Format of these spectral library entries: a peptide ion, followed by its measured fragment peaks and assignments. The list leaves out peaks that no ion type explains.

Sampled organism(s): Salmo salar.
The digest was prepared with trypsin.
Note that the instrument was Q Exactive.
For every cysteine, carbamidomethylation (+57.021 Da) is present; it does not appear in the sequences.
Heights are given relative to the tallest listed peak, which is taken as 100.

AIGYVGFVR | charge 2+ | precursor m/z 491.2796
157.133   60 <a2>; 175.119   17 <y1>; 185.128   15 <b2>; 242.149   8 <b3>; 257.160   6 <y2-NH3>
304.165   5 <VGF internal>; 320.160   4 <GYV internal>; 404.229   2 <y3-NH3>; 461.251   6 <y4-NH3>; 478.277   31 <y4>
560.316   4 <y5-NH3>; 577.345   27 <y5>; 740.409   9 <y6>; 780.410   3 <y7-NH3>; 797.429   100 <y7>
How sure: 99%

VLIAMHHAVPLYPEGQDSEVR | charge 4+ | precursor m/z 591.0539
175.119   35 <y1>; 183.149   47 <PL-CO internal>; 199.108   40 <PE-CO internal>; 211.143   38 <PL internal>; 227.103   50 <PE internal>
274.187   58 <y2>; 284.125   18 <PEG internal>; 403.230   16 <y3>; 437.243   32 <b8^2>; 486.778   66 <b9^2>
490.262   64 <y4>; 508.736   19 <y9^2>; 535.302   19 <b10^2>; 605.289   77 <y5>; 733.350   20 <y6>
773.345   16 <y7-NH3>; 790.368   100 <y7>; 802.440   17 <b7>; 873.484   48 <b8>; 901.399   20 <y8-H2O>
919.409   27 <y8>; 972.544   98 <b9>; 1016.461   39 <y9>
How sure: 99%